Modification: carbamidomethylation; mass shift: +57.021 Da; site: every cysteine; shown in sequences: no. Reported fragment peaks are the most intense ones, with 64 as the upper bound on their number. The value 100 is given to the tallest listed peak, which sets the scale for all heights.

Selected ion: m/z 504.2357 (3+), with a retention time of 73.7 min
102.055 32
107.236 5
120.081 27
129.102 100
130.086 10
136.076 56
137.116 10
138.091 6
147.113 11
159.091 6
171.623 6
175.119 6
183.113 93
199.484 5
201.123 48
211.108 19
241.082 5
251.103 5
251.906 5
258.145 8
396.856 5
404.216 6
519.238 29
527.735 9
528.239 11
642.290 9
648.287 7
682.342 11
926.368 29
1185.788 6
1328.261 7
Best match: EVDLKDYEDQQ(deam)K (confidence 50%); alternatively EVDLKDYEDQ(deam)QK (confidence 50%)
Fragment ions, assuming the first: y_1 147.11 | y_3 404.22 | y_4 519.24 | y_5 648.29 | y_7 926.37 | y_8++ 527.74 | y_1-H2O 129.10 | y_1-NH3 130.09 | y_2-H2O 258.15 | b_2-H2O 211.11 | b_6-H2O 682.34 | a_1 102.06 | a_2 201.12 | immonium Y 136.08 | y_8++ isotope 528.24

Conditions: The material is from Homo sapiens. Sample conditions: material: formalin-fixed paraffin-embedded tumor tissue; clinical group: diffuse large B-cell lymphoma; mixed: patient tumor and super-SILAC cell line standard; extract: tryptic peptides, strong anion exchange fractionation. Enzymatic digestion was performed using trypsin. MS/MS fragmentation: HCD.